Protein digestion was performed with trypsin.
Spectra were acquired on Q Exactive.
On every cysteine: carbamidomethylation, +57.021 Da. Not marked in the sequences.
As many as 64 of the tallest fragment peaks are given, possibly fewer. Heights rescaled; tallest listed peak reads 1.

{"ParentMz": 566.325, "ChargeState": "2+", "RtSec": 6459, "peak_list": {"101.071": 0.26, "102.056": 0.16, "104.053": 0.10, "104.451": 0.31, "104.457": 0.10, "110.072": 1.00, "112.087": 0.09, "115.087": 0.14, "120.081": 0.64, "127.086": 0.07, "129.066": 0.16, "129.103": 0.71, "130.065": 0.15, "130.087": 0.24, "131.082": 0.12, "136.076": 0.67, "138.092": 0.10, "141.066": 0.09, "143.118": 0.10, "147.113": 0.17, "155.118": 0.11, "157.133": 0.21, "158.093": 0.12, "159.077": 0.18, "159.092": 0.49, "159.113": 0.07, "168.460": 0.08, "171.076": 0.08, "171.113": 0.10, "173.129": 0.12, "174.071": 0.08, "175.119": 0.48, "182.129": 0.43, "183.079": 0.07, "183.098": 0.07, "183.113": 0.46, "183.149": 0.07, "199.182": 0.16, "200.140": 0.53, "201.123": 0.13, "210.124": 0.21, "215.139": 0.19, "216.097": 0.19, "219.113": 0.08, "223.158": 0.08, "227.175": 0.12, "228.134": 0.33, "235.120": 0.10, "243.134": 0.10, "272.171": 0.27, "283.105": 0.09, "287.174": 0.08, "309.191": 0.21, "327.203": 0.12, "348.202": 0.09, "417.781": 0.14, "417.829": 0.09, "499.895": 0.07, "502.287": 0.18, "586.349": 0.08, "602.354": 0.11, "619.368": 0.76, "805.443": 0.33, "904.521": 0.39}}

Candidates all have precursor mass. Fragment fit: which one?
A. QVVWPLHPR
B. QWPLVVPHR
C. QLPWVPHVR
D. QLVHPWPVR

Answer: A, QVVWPLHPR. In terms of matched b and y ions, the counts are 7 for A, 2 for B, 2 for C and 2 for D.

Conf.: almost certain
Peak labels: y1 = 175.119, y2 = 272.171, y5 = 619.368, y6 = 805.443, y7 = 904.521, b2 = 228.134, b3 = 327.203, y1-NH3 = 158.093, b2-H2O = 210.124, b3-H2O = 309.191, a1 = 101.071, a2 = 200.140, HP internal = 235.120, PLH internal = 348.202, Imm-H = 110.072, Imm-R-NH3 = 112.087, Imm-W = 159.092